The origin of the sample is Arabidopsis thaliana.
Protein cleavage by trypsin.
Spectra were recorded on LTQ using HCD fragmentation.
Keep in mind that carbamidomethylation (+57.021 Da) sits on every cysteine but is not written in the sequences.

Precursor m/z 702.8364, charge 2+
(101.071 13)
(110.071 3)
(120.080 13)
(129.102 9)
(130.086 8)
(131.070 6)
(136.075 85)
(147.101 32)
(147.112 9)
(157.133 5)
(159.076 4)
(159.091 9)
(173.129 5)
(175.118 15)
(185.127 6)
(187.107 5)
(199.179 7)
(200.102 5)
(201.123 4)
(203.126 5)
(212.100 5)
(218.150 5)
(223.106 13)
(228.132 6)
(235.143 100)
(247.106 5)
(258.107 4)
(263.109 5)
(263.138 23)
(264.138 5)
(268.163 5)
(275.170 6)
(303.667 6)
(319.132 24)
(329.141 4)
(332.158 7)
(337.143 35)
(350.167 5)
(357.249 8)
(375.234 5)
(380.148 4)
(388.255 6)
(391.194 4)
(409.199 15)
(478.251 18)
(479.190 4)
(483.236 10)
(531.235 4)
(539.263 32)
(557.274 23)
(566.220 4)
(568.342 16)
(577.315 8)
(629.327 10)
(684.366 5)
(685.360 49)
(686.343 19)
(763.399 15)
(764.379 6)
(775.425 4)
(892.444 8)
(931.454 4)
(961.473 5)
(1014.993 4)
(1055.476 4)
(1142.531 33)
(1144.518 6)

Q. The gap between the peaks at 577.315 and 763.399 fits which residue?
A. The interval measures 186.084 and matches tryptophan (W), residue mass 186.079.

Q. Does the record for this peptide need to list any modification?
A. Negative.

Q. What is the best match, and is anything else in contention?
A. YVSYEWVTTEK
Assignment confidence: 0.99

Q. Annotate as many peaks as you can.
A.
129.102	y(1)-H2O
130.086	y(1)-NH3
136.075	immonium Y
147.112	y(1)
159.091	immonium W
235.143	a(2)
263.138	b(2)
332.158	b(3)-H2O
350.167	b(3)
478.251	y(4)
479.190	internal YEW
566.220	internal SYEW
577.315	y(5)
763.399	y(6)
892.444	y(7)
1142.531	y(9)

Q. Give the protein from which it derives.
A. 24-methylenesterol C-methyltransferase 2 (SMT2, Q39227), residues 224 to 234; number of other genes with the same peptide: 1.

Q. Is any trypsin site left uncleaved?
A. Count: 0.